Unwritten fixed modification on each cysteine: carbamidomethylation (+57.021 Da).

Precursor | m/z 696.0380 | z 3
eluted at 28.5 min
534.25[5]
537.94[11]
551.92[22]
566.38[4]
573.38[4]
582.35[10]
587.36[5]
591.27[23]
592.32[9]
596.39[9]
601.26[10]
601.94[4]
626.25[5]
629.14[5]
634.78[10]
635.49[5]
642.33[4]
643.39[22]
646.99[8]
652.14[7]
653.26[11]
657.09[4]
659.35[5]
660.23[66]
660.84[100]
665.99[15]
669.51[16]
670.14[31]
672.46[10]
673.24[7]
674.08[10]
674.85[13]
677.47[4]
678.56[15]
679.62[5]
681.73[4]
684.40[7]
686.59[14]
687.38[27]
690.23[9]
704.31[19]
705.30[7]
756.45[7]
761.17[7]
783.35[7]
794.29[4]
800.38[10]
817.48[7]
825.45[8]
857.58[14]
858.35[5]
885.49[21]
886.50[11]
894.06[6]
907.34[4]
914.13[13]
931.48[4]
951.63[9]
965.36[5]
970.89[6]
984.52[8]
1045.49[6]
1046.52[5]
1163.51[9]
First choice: AIDHEVEGNHVEIGVNLLK
Confidence: 99%
Alternative assignments: none
Modified residues: none; Molecular formula: C91H148N26O30; Calculated monoisotopic mass: 2085.0855 Da; Precursor mass error: +3.2 ppm; Explained intensity: 31%; Backbone bonds with an ion: 14 of 18; From protein: Ribonuclease Y (rny, A0ABT5UV70); Position in protein: 367-385; Species: Eubacterium limosum; Residues the ladder does not order: V6-E7, G8-N9, G14-V15, L18-K19
What each peak is:
534.25[5] ?
537.94[11] ?
551.92[22] b10^2
566.38[4] b5
573.38[4] ?
582.35[10] ?
587.36[5] ?
591.27[23] ?
592.32[9] ?
596.39[9] ?
601.26[10] b11^2
601.94[4] ?
626.25[5] ?
629.14[5] ?
634.78[10] y17^3
635.49[5] ?
642.33[4] ?
643.39[22] y6
646.99[8] y12^2
652.14[7] ?
653.26[11] ?
657.09[4] ?
659.35[5] ?
660.23[66] ?
660.84[100] ?
665.99[15] b12^2
669.51[16] ?
670.14[31] ?
672.46[10] y18^3
673.24[7] ?
674.08[10] ?
674.85[13] ?
677.47[4] ?
678.56[15] ?
679.62[5] ?
681.73[4] ?
684.40[7] ?
686.59[14] ?
687.38[27] ?
690.23[9] parent-H2O^3
704.31[19] ?
705.30[7] ?
756.45[7] y7
761.17[7] y14^2
783.35[7] ?
794.29[4] b7
800.38[10] b15^2
817.48[7] ?
825.45[8] y15^2
857.58[14] b16^2
858.35[5] ?
885.49[21] y8
886.50[11] y8 13C
894.06[6] y16^2
907.34[4] ?
914.13[13] b17^2
931.48[4] ?
951.63[9] y17^2
965.36[5] b9
970.89[6] ?
984.52[8] y9
1045.49[6] ?
1046.52[5] ?
1163.51[9] ?

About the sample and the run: Sample organism: Eubacterium limosum. The sample: strain: ATCC 8486; genome: CP019962.1; material: cells; treatment: gamma-butyrobetaine as growth substrate; dose: 50 mM; medium: defined anaerobic low salt medium. Proteins were cut into peptides with trypsin. Measured on Orbitrap Fusion. Fragment m/z values are accurate only to about 0.5.